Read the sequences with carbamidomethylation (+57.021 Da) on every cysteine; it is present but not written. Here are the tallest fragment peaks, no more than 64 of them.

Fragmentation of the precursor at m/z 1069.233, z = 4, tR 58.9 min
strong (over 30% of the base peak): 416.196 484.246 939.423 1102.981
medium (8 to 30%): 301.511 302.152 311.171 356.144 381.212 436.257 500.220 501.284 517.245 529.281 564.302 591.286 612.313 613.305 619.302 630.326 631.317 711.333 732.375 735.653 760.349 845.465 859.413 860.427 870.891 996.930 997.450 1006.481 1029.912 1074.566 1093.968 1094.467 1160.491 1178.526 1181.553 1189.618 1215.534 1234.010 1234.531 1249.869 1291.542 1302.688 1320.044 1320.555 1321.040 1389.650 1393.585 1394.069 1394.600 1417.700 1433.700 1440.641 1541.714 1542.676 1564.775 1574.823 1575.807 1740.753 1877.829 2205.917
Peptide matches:
1. MGINLTPEEKFEVFGDFDPDDHAEETEQRWGGTDAYK: probable
Elemental formula: C188H269N47O66S | Calculated mass: 4272.8858 Da | Precursor neutral mass: 4272.903 Da
Interpreted peaks:
y19++: 1102.981
b4: 416.196
y16++: 939.423
y3: 381.212
y23++ 13C: 1320.555
b6: 630.326
b6-NH3: 613.305
y19-NH3++: 1094.467
b6-H2O: 612.313
y19+++: 735.653
internal PEE: 356.144
y24++: 1393.585
b3: 302.152
internal PEEKFE: 760.349
y17++: 996.930
y15++: 870.891
y31+++: 1215.534
y23++: 1320.044
a5: 501.284
y19-H2O++: 1093.968
y20++: 1160.491
y10++: 591.286
b5: 529.281
y7: 711.333
y21++: 1234.010
y15: 1740.753
y22++: 1291.542
y10: 1181.553
b12: 1389.650
y16: 1877.829

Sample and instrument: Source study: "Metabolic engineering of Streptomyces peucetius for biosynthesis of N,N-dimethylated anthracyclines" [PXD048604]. The sample is from Streptomyces peucetius subsp. caesius. Protease for the digest: trypsin. Acquired on Q Exactive HF with HCD.